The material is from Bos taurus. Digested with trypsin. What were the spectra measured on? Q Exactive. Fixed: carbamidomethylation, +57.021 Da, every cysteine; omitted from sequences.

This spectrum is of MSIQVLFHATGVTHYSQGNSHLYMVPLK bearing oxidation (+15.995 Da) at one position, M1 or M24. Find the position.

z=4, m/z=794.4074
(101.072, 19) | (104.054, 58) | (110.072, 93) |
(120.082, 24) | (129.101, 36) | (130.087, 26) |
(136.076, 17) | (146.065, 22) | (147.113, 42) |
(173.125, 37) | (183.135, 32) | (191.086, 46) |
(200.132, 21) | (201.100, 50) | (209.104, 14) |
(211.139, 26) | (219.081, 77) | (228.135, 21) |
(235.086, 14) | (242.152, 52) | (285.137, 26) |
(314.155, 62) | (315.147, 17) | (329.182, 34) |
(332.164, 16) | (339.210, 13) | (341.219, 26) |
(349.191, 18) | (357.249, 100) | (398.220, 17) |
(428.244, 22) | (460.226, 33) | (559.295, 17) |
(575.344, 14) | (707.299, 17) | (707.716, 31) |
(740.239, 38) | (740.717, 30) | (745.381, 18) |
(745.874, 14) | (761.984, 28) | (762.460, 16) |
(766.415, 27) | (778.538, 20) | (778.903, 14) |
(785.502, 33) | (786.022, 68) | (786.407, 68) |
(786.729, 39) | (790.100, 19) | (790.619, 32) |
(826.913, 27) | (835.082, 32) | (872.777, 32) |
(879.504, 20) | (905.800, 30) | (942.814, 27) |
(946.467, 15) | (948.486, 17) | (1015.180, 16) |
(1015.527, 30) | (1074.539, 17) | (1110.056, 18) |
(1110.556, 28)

There is a fit between b2 at 219.081, b4 at 460.226 and y22+++ at 835.082 and M24, and none between b2 at 219.081, b4 at 460.226 and y22+++ at 835.082 and M1. The peptide is MSIQVLFHATGVTHYSQGNSHLYM(+15.99)VPLK, with the modification on M24.

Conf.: confident
Ion assignments: 101.072 = Q immonium, 104.054 = M immonium, 110.072 = H immonium, 120.082 = F immonium, 130.087 = y1-NH3, 136.076 = Y immonium, 147.113 = y1, 191.086 = a2, 209.104 = int(HA), 219.081 = b2, 228.135 = int(QV), 242.152 = int(IQ), 285.137 = int(FH), 314.155 = b3-H2O, 329.182 = int(SIQ), 332.164 = b3, 341.219 = int(IQV), 357.249 = y3, 398.220 = int(LFH), 460.226 = b4, 559.295 = b5, 745.381 = y13++, 766.415 = y6, 826.913 = y14++, 835.082 = y22+++, 872.777 = y23+++, 879.504 = y7, 905.800 = y24+++, 948.486 = y25+++, 1074.539 = y19++, 1110.056 = y20++, 1110.556 = y20++ isotope